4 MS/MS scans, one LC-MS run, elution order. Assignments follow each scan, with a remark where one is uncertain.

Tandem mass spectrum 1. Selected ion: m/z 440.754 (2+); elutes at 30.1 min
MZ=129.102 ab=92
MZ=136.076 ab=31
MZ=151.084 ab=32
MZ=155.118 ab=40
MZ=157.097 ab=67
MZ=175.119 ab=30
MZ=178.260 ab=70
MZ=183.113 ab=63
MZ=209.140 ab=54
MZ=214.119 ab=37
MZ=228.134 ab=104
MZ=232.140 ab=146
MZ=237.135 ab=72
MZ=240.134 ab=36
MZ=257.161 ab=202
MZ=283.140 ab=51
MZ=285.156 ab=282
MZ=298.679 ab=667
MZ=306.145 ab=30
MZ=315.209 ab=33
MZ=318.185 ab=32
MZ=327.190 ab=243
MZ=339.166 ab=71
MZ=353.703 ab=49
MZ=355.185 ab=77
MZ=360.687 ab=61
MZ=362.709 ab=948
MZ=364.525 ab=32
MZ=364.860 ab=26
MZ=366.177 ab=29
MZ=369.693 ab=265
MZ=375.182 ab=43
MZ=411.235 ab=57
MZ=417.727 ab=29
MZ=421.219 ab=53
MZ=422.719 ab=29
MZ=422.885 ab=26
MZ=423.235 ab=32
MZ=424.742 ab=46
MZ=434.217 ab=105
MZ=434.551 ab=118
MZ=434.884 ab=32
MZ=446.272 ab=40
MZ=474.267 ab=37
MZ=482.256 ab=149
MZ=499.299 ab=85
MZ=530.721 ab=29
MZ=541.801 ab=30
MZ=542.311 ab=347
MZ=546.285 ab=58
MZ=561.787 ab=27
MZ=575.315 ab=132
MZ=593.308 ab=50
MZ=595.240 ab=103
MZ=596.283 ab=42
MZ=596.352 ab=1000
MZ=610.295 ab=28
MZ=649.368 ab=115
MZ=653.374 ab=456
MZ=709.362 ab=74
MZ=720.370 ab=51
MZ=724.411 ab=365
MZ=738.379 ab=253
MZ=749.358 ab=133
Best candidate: GVAGPGPIGR
Certainty: 0.99
Assigned peaks:
MZ=129.102 ab=92 id=a2
MZ=136.076 ab=31 id=?
MZ=151.084 ab=32 id=?
MZ=155.118 ab=40 id=?
MZ=157.097 ab=67 id=b2
MZ=175.119 ab=30 id=y1
MZ=178.260 ab=70 id=?
MZ=183.113 ab=63 id=?
MZ=209.140 ab=54 id=?
MZ=214.119 ab=37 id=?
MZ=228.134 ab=104 id=b3
MZ=232.140 ab=146 id=y2
MZ=237.135 ab=72 id=?
MZ=240.134 ab=36 id=?
MZ=257.161 ab=202 id=a4
MZ=283.140 ab=51 id=internal-AGPG
MZ=285.156 ab=282 id=b4
MZ=298.679 ab=667 id=y6++
MZ=306.145 ab=30 id=?
MZ=315.209 ab=33 id=?
MZ=318.185 ab=32 id=?
MZ=327.190 ab=243 id=y7++
MZ=339.166 ab=71 id=?
MZ=353.703 ab=49 id=?
MZ=355.185 ab=77 id=?
MZ=360.687 ab=61 id=?
MZ=362.709 ab=948 id=y8++
MZ=364.525 ab=32 id=?
MZ=364.860 ab=26 id=?
MZ=366.177 ab=29 id=?
MZ=369.693 ab=265 id=?
MZ=375.182 ab=43 id=?
MZ=411.235 ab=57 id=?
MZ=417.727 ab=29 id=?
MZ=421.219 ab=53 id=b6-H2O
MZ=422.719 ab=29 id=?
MZ=422.885 ab=26 id=?
MZ=423.235 ab=32 id=?
MZ=424.742 ab=46 id=?
MZ=434.217 ab=105 id=?
MZ=434.551 ab=118 id=?
MZ=434.884 ab=32 id=?
MZ=446.272 ab=40 id=?
MZ=474.267 ab=37 id=?
MZ=482.256 ab=149 id=?
MZ=499.299 ab=85 id=y5
MZ=530.721 ab=29 id=?
MZ=541.801 ab=30 id=?
MZ=542.311 ab=347 id=?
MZ=546.285 ab=58 id=?
MZ=561.787 ab=27 id=?
MZ=575.315 ab=132 id=?
MZ=593.308 ab=50 id=?
MZ=595.240 ab=103 id=?
MZ=596.283 ab=42 id=?
MZ=596.352 ab=1000 id=y6
MZ=610.295 ab=28 id=?
MZ=649.368 ab=115 id=b8
MZ=653.374 ab=456 id=y7
MZ=709.362 ab=74 id=?
MZ=720.370 ab=51 id=?
MZ=724.411 ab=365 id=y8
MZ=738.379 ab=253 id=?
MZ=749.358 ab=133 id=?

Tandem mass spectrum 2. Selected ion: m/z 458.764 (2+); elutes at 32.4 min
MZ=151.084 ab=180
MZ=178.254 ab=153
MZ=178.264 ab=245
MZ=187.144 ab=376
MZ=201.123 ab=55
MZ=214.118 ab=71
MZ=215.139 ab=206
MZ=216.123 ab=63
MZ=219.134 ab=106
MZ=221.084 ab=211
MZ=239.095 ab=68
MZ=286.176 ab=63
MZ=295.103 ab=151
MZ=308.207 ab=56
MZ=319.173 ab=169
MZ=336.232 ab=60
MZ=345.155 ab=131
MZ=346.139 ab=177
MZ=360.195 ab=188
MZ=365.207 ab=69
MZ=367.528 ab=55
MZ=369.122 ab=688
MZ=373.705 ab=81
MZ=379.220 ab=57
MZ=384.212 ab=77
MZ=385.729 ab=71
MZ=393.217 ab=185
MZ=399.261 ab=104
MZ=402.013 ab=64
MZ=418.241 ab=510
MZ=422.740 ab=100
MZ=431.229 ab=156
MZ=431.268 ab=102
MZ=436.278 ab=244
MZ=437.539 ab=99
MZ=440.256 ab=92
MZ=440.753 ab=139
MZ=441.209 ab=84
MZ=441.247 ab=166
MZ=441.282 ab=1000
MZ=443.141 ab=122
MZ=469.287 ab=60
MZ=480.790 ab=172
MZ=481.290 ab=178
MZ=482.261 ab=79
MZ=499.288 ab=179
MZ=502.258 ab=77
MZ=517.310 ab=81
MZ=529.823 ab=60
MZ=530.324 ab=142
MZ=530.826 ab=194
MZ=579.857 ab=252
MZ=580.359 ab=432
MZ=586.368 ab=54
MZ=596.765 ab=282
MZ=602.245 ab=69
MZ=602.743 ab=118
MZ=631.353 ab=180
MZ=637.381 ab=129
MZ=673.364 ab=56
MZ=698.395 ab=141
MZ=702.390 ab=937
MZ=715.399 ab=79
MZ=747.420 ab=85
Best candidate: LTNAVATAR
Certainty: 0.70
Runners-up: LTANVATAR [0.20]
The order of two neighbouring residues is in doubt.
Assigned peaks for the first candidate:
MZ=151.084 ab=180 id=?
MZ=178.254 ab=153 id=?
MZ=178.264 ab=245 id=?
MZ=187.144 ab=376 id=a2
MZ=201.123 ab=55 id=?
MZ=214.118 ab=71 id=?
MZ=215.139 ab=206 id=b2
MZ=216.123 ab=63 id=?
MZ=219.134 ab=106 id=?
MZ=221.084 ab=211 id=?
MZ=239.095 ab=68 id=?
MZ=286.176 ab=63 id=?
MZ=295.103 ab=151 id=?
MZ=308.207 ab=56 id=?
MZ=319.173 ab=169 id=?
MZ=336.232 ab=60 id=?
MZ=345.155 ab=131 id=?
MZ=346.139 ab=177 id=?
MZ=360.195 ab=188 id=?
MZ=365.207 ab=69 id=?
MZ=367.528 ab=55 id=?
MZ=369.122 ab=688 id=?
MZ=373.705 ab=81 id=?
MZ=379.220 ab=57 id=?
MZ=384.212 ab=77 id=?
MZ=385.729 ab=71 id=?
MZ=393.217 ab=185 id=y8-H2O++
MZ=399.261 ab=104 id=?
MZ=402.013 ab=64 id=?
MZ=418.241 ab=510 id=y4
MZ=422.740 ab=100 id=?
MZ=431.229 ab=156 id=?
MZ=431.268 ab=102 id=?
MZ=436.278 ab=244 id=?
MZ=437.539 ab=99 id=?
MZ=440.256 ab=92 id=?
MZ=440.753 ab=139 id=?
MZ=441.209 ab=84 id=?
MZ=441.247 ab=166 id=?
MZ=441.282 ab=1000 id=?
MZ=443.141 ab=122 id=?
MZ=469.287 ab=60 id=?
MZ=480.790 ab=172 id=?
MZ=481.290 ab=178 id=?
MZ=482.261 ab=79 id=b5-NH3
MZ=499.288 ab=179 id=b5
MZ=502.258 ab=77 id=?
MZ=517.310 ab=81 id=y5
MZ=529.823 ab=60 id=?
MZ=530.324 ab=142 id=?
MZ=530.826 ab=194 id=?
MZ=579.857 ab=252 id=?
MZ=580.359 ab=432 id=?
MZ=586.368 ab=54 id=?
MZ=596.765 ab=282 id=?
MZ=602.245 ab=69 id=?
MZ=602.743 ab=118 id=?
MZ=631.353 ab=180 id=?
MZ=637.381 ab=129 id=?
MZ=673.364 ab=56 id=?
MZ=698.395 ab=141 id=?
MZ=702.390 ab=937 id=y7
MZ=715.399 ab=79 id=?
MZ=747.420 ab=85 id=?

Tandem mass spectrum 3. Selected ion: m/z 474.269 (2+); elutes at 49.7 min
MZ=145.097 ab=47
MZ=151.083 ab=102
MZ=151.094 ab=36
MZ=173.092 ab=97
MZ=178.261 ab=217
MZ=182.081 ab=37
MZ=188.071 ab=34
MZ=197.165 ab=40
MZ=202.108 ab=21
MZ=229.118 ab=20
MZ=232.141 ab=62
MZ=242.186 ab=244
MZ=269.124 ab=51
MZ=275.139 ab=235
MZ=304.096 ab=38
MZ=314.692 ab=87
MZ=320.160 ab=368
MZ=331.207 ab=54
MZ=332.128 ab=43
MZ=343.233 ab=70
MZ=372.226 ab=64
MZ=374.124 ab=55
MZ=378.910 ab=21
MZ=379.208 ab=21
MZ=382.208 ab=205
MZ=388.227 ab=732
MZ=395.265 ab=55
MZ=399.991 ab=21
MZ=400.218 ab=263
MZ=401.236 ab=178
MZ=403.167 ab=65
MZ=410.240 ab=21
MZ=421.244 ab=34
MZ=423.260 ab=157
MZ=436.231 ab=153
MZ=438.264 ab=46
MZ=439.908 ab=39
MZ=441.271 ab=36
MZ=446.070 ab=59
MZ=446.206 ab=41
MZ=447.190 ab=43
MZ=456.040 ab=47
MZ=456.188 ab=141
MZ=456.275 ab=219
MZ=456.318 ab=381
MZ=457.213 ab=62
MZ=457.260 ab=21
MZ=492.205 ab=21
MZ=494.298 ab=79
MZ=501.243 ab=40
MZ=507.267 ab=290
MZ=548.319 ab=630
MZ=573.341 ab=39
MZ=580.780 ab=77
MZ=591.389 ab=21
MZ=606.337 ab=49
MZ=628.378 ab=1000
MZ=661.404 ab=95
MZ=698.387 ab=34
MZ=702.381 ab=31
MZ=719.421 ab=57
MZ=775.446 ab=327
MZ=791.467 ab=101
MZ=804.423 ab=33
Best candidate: EVLVAGFGR
Certainty: 0.90
Assigned peaks:
MZ=145.097 ab=47 id=?
MZ=151.083 ab=102 id=?
MZ=151.094 ab=36 id=?
MZ=173.092 ab=97 id=?
MZ=178.261 ab=217 id=?
MZ=182.081 ab=37 id=?
MZ=188.071 ab=34 id=?
MZ=197.165 ab=40 id=?
MZ=202.108 ab=21 id=?
MZ=229.118 ab=20 id=b2
MZ=232.141 ab=62 id=y2
MZ=242.186 ab=244 id=?
MZ=269.124 ab=51 id=?
MZ=275.139 ab=235 id=?
MZ=304.096 ab=38 id=?
MZ=314.692 ab=87 id=?
MZ=320.160 ab=368 id=?
MZ=331.207 ab=54 id=?
MZ=332.128 ab=43 id=?
MZ=343.233 ab=70 id=?
MZ=372.226 ab=64 id=?
MZ=374.124 ab=55 id=?
MZ=378.910 ab=21 id=?
MZ=379.208 ab=21 id=y3
MZ=382.208 ab=205 id=?
MZ=388.227 ab=732 id=?
MZ=395.265 ab=55 id=?
MZ=399.991 ab=21 id=?
MZ=400.218 ab=263 id=?
MZ=401.236 ab=178 id=y8-NH3++
MZ=403.167 ab=65 id=?
MZ=410.240 ab=21 id=?
MZ=421.244 ab=34 id=?
MZ=423.260 ab=157 id=b4-H2O
MZ=436.231 ab=153 id=y4
MZ=438.264 ab=46 id=?
MZ=439.908 ab=39 id=?
MZ=441.271 ab=36 id=b4
MZ=446.070 ab=59 id=?
MZ=446.206 ab=41 id=?
MZ=447.190 ab=43 id=?
MZ=456.040 ab=47 id=?
MZ=456.188 ab=141 id=?
MZ=456.275 ab=219 id=?
MZ=456.318 ab=381 id=?
MZ=457.213 ab=62 id=?
MZ=457.260 ab=21 id=?
MZ=492.205 ab=21 id=?
MZ=494.298 ab=79 id=b5-H2O
MZ=501.243 ab=40 id=?
MZ=507.267 ab=290 id=y5
MZ=548.319 ab=630 id=?
MZ=573.341 ab=39 id=?
MZ=580.780 ab=77 id=?
MZ=591.389 ab=21 id=?
MZ=606.337 ab=49 id=y6
MZ=628.378 ab=1000 id=?
MZ=661.404 ab=95 id=?
MZ=698.387 ab=34 id=b7-H2O
MZ=702.381 ab=31 id=?
MZ=719.421 ab=57 id=y7
MZ=775.446 ab=327 id=?
MZ=791.467 ab=101 id=?
MZ=804.423 ab=33 id=?

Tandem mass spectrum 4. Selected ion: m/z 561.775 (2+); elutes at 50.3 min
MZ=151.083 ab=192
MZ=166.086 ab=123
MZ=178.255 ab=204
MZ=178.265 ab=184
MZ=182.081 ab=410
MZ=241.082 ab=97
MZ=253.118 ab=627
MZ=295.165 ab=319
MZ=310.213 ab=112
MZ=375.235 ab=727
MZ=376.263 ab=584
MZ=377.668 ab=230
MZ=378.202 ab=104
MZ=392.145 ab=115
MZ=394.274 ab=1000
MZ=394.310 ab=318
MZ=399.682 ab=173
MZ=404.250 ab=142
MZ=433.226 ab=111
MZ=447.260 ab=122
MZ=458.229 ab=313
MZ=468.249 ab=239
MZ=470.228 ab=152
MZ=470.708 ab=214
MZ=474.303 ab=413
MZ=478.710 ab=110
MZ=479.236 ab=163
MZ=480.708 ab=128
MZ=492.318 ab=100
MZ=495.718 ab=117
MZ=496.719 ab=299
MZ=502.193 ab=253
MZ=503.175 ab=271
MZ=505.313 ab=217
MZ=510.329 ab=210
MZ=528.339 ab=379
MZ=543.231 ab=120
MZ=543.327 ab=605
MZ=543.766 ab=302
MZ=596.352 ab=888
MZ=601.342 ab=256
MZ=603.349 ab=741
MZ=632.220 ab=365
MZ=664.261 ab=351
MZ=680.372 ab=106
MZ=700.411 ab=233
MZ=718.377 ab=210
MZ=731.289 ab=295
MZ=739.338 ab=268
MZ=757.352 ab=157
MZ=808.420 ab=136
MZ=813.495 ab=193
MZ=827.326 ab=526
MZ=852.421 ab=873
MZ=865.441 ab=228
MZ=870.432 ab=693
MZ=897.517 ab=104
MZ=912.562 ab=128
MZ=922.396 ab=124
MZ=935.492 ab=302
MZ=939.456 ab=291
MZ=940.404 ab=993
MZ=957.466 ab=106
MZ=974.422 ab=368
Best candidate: EEQDRVLSF
Certainty: 0.90
Assigned peaks:
MZ=151.083 ab=192 id=?
MZ=166.086 ab=123 id=y1
MZ=178.255 ab=204 id=?
MZ=178.265 ab=184 id=?
MZ=182.081 ab=410 id=?
MZ=241.082 ab=97 id=b2-H2O
MZ=253.118 ab=627 id=y2
MZ=295.165 ab=319 id=?
MZ=310.213 ab=112 id=?
MZ=375.235 ab=727 id=?
MZ=376.263 ab=584 id=?
MZ=377.668 ab=230 id=?
MZ=378.202 ab=104 id=?
MZ=392.145 ab=115 id=?
MZ=394.274 ab=1000 id=?
MZ=394.310 ab=318 id=?
MZ=399.682 ab=173 id=?
MZ=404.250 ab=142 id=?
MZ=433.226 ab=111 id=?
MZ=447.260 ab=122 id=y4-H2O
MZ=458.229 ab=313 id=?
MZ=468.249 ab=239 id=?
MZ=470.228 ab=152 id=b8-H2O++
MZ=470.708 ab=214 id=?
MZ=474.303 ab=413 id=?
MZ=478.710 ab=110 id=?
MZ=479.236 ab=163 id=b8++
MZ=480.708 ab=128 id=?
MZ=492.318 ab=100 id=?
MZ=495.718 ab=117 id=?
MZ=496.719 ab=299 id=?
MZ=502.193 ab=253 id=?
MZ=503.175 ab=271 id=?
MZ=505.313 ab=217 id=?
MZ=510.329 ab=210 id=?
MZ=528.339 ab=379 id=?
MZ=543.231 ab=120 id=?
MZ=543.327 ab=605 id=?
MZ=543.766 ab=302 id=?
MZ=596.352 ab=888 id=?
MZ=601.342 ab=256 id=?
MZ=603.349 ab=741 id=?
MZ=632.220 ab=365 id=?
MZ=664.261 ab=351 id=?
MZ=680.372 ab=106 id=?
MZ=700.411 ab=233 id=?
MZ=718.377 ab=210 id=?
MZ=731.289 ab=295 id=?
MZ=739.338 ab=268 id=b6-H2O
MZ=757.352 ab=157 id=b6
MZ=808.420 ab=136 id=?
MZ=813.495 ab=193 id=?
MZ=827.326 ab=526 id=?
MZ=852.421 ab=873 id=b7-H2O
MZ=865.441 ab=228 id=?
MZ=870.432 ab=693 id=b7
MZ=897.517 ab=104 id=?
MZ=912.562 ab=128 id=?
MZ=922.396 ab=124 id=?
MZ=935.492 ab=302 id=?
MZ=939.456 ab=291 id=b8-H2O
MZ=940.404 ab=993 id=?
MZ=957.466 ab=106 id=b8
MZ=974.422 ab=368 id=?
Probable second peptide in the scan: AM(ox)SQETYLY [z=2] - 182.081 is y1 | 295.165 is y2 | 458.229 is y3 | 664.261 is b6 | 827.326 is b7 | 940.404 is b8

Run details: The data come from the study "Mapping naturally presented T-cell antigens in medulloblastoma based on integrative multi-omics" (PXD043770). Source organism: Homo sapiens. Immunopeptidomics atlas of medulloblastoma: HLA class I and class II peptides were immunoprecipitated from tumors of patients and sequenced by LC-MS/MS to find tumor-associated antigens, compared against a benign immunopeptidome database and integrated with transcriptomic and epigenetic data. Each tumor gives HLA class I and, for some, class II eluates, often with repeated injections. Sample details: material: brain tumor tissue; clinical group: medulloblastoma; extract: HLA class I immunoprecipitation (W6/32). Note that the peptides were measured with no protease digestion. Fragmentation: CID; instrument: Orbitrap Fusion Lumos.